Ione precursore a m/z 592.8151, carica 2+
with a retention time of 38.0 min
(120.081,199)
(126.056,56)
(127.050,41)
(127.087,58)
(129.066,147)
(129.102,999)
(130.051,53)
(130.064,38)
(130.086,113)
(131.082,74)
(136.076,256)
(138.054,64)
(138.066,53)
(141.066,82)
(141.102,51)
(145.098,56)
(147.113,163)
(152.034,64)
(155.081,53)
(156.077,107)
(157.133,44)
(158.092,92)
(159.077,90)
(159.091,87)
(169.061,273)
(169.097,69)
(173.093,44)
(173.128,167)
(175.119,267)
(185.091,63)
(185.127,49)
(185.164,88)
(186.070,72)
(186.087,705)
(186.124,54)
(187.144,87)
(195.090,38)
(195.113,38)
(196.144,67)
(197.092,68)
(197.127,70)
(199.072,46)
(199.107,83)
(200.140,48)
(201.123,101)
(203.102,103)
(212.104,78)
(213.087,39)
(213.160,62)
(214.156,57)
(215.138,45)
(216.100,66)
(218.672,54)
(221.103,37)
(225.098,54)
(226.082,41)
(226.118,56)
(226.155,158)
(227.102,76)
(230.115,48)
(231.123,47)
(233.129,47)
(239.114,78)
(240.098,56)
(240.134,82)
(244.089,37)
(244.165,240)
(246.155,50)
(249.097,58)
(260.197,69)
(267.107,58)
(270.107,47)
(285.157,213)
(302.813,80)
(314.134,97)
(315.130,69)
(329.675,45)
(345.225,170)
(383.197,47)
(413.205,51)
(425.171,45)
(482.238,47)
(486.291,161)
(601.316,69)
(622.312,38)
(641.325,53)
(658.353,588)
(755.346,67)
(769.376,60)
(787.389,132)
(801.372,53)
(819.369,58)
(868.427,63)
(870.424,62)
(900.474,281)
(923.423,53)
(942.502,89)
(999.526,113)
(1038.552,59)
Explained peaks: 175.119 = y1 | 246.155 = y2 | 345.225 = y3 | 658.353 = y6 | 329.675 = y6^2+ | 787.389 = y7 | 900.474 = y8 | 186.087 = b2 | 285.157 = b3 | 641.325 = y6-NH3 | 769.376 = y7-H2O | 169.061 = b2-NH3 | 158.092 = a2 | 314.134 = int PTD | 413.205 = int PTDV
Peptide call: GQVLEPTDVAR [confident]
Modified residues: none
Molecular formula: C50H85N15O18
Calculated monoisotopic mass: 1183.6197 Da
Precursor mass error: -3.4 ppm
Matched intensity: 30%

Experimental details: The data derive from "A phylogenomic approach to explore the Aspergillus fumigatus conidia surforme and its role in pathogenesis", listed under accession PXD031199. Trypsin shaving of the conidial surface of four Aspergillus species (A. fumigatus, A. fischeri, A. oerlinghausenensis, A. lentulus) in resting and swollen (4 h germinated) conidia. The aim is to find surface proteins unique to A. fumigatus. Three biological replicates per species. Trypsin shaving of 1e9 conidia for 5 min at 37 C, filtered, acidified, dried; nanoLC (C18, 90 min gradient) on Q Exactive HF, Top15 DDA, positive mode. Experimental condition: material: conidial surface peptides (trypsin shaving); medium: potato dextrose agar. Protease used: trypsin. The peptides were measured on Q Exactive HF.